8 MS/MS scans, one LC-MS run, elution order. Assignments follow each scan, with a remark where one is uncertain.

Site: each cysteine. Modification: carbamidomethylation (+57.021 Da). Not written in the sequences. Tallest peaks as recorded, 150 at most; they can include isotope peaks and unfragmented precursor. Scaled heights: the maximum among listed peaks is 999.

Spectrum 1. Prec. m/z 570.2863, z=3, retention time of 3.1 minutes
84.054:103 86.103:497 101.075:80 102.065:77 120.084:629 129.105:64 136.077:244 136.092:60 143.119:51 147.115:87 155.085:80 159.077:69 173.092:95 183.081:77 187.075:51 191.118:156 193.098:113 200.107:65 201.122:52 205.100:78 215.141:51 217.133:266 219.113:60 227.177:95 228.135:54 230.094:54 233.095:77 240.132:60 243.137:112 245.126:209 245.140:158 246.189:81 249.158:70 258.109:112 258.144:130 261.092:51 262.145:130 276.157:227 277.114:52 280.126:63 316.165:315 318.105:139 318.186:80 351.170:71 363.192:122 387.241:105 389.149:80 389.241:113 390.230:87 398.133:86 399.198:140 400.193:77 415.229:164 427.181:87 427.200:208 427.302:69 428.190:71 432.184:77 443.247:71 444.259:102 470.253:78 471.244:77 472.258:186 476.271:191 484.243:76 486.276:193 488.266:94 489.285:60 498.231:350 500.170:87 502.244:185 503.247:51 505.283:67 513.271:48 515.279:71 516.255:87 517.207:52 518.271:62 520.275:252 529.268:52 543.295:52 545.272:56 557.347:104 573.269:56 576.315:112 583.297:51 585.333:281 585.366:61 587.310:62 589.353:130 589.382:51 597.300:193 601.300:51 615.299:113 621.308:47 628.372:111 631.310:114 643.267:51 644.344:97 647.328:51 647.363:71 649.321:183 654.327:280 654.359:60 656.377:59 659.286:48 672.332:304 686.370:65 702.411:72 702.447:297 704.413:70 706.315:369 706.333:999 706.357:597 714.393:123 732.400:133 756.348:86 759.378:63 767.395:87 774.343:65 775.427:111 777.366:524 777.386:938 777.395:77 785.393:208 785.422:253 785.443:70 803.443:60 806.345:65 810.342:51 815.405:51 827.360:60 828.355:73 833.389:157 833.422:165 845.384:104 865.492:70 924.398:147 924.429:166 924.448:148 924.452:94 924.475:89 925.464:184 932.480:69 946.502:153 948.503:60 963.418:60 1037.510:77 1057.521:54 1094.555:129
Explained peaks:
y1 +K: 147.115
y2 +E: 276.157
y3 +L: 389.241
y4 +M: 520.275
y5 +E: 649.321
y6 +G: 706.333
y7 +A: 777.386
y8 +F: 924.448
y10 +GL: 1094.555
y13^2 +FAV: 706.357
b5: 516.255
b7 +VG: 672.332
b8 +L: 785.422
b9 +F: 932.480
y2-H2O: 258.144
y5-H2O: 631.310
y5-H2O^2: 316.165
y7-H2O: 759.378
b3-H2O: 280.126
b4-H2O: 427.200
b5-H2O: 498.231
b6-H2O: 597.300
b7-H2O: 654.327
b8-H2O: 767.395
a2: 173.092
a7: 644.344
int(AVG): 228.135
int(AGE): 258.109
int(AGEM): 389.149
int(PFAVG): 472.258
Interpretation: EAPFAVGLFAGEMLEK [0.90]
Mods: none
Mass error: -10.0 ppm
Explained intensity: 34%
Likely also present: MTAQLDNAYILLTDK (3+), giving b2 233.095, y4 476.271, b5 545.272, y5 589.353, b7 774.343, b8 845.384

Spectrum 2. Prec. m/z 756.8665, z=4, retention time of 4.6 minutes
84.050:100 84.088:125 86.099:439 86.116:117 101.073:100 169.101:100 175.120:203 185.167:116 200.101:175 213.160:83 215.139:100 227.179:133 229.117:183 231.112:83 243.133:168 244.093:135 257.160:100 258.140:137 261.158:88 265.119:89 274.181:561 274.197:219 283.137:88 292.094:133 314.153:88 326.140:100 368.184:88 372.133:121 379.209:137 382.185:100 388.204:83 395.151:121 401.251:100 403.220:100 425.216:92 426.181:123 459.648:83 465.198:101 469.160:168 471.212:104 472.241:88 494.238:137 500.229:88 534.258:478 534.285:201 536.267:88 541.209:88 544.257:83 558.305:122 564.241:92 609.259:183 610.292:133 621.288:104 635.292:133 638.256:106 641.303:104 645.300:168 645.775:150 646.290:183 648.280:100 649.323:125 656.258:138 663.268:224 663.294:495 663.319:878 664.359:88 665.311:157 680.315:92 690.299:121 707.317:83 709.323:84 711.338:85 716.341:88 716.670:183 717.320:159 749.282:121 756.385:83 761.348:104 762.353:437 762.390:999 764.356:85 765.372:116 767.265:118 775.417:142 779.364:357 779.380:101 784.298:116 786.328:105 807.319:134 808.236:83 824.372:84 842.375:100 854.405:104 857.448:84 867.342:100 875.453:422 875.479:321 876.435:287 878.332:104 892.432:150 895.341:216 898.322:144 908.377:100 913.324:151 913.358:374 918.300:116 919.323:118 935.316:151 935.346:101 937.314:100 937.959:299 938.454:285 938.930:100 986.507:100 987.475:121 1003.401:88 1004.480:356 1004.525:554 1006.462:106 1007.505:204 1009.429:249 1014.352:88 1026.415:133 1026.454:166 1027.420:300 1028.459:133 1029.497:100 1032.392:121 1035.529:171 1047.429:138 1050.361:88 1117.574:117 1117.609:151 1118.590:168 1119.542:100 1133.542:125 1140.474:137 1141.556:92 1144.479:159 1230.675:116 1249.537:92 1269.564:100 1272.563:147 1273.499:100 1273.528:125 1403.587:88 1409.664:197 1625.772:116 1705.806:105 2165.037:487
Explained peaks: nothing assigned
Interpretation: unassigned

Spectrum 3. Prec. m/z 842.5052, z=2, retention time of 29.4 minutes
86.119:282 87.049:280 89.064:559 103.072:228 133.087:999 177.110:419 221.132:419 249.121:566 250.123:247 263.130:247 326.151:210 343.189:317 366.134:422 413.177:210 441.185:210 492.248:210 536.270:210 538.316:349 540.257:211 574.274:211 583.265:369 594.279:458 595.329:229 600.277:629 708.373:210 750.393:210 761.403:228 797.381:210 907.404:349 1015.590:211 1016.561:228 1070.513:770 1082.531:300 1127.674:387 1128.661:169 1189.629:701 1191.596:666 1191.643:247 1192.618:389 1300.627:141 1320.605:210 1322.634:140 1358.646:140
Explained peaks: nothing assigned
Interpretation: unidentified

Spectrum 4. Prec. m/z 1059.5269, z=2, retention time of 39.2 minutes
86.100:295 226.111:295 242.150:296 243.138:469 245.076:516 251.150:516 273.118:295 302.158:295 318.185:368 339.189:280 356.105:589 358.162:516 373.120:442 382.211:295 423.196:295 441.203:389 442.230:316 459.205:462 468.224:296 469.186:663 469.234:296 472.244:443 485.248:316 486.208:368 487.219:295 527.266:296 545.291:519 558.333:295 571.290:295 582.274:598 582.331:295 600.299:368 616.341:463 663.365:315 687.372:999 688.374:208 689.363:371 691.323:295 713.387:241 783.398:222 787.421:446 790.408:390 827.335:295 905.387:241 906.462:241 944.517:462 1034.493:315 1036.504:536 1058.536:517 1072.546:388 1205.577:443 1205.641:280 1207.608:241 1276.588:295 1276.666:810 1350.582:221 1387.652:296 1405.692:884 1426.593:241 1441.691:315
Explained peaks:
y6: 616.341
y7 +A: 687.372
y10 +SAV: 944.517
y12 +FN: 1205.641
y13 +A: 1276.666
y14 +E: 1405.692
b3-NH3: 356.105
b4-NH3: 469.186
b5-NH3: 582.274
int(AVA): 242.150
int(NSA): 273.118
int(DEL): 358.162
y7 iso1: 688.374
Interpretation: QDELLLEAFNSAVAANIGNK at M+1 [0.35]; else EIDSLHFVFDFKLTHNR [0.30]
The evidence is split between these peptides.

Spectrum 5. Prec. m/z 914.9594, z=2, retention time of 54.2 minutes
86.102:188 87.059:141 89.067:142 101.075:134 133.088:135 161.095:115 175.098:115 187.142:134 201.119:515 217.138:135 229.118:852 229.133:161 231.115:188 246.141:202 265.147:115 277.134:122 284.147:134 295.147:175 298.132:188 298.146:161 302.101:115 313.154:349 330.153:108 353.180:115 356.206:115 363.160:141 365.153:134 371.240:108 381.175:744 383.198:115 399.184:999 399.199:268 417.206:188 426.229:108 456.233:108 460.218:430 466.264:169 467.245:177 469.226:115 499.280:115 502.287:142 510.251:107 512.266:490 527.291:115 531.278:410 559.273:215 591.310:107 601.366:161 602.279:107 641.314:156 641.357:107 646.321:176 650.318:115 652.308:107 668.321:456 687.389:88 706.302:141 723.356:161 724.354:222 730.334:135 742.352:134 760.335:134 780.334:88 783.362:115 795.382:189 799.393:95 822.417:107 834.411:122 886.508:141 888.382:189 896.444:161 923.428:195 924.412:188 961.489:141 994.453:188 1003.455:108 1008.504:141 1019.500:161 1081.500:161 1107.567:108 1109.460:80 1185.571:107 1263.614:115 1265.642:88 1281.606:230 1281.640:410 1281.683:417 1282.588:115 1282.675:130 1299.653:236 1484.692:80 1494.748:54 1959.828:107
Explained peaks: nothing assigned
Interpretation: no reliable match

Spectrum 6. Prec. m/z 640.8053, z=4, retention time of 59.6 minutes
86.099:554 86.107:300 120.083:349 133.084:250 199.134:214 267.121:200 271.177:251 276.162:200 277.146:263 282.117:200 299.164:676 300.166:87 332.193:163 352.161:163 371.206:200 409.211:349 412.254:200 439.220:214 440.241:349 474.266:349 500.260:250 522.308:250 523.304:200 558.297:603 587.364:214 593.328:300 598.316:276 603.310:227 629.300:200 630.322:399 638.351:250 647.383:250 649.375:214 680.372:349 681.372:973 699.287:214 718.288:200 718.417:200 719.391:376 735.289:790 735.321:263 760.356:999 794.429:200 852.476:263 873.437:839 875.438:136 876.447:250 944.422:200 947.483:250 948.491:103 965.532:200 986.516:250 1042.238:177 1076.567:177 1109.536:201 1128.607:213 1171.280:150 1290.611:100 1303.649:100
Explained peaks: nothing assigned
Interpretation: no peptide assigned

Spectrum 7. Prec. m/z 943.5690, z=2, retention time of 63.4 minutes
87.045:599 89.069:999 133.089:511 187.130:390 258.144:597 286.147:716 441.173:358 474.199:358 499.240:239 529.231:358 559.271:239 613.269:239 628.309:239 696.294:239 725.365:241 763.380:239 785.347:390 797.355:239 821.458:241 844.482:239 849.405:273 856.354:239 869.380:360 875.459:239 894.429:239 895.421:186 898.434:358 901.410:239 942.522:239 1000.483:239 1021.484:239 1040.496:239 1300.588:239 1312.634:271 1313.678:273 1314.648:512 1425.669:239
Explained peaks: nothing assigned
Interpretation: unidentified

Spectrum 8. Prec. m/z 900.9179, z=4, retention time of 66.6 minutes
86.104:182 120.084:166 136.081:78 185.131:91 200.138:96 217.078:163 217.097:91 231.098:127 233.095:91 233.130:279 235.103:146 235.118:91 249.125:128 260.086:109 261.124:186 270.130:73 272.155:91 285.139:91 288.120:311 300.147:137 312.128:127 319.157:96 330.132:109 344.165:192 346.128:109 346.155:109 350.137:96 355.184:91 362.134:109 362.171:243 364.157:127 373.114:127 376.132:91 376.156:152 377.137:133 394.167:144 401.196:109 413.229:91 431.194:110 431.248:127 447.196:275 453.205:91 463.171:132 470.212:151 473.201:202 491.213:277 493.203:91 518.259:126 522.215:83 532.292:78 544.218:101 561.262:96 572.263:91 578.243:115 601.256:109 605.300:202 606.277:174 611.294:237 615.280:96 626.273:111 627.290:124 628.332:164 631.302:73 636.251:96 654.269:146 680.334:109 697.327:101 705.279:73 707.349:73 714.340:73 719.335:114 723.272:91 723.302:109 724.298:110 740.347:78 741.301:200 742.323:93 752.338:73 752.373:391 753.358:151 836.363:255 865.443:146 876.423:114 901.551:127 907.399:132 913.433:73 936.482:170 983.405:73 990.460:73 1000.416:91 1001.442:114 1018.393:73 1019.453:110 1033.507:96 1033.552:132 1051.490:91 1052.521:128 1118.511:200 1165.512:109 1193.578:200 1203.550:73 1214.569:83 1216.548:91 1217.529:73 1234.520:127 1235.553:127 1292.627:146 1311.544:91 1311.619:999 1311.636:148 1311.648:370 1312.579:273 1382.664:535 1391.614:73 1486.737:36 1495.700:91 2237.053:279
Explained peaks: nothing assigned
Interpretation: unassigned

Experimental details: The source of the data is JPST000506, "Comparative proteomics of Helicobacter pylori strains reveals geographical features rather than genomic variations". Recorded for this sample: organism: Helicobacter pylori. The proteins were cleaved with trypsin.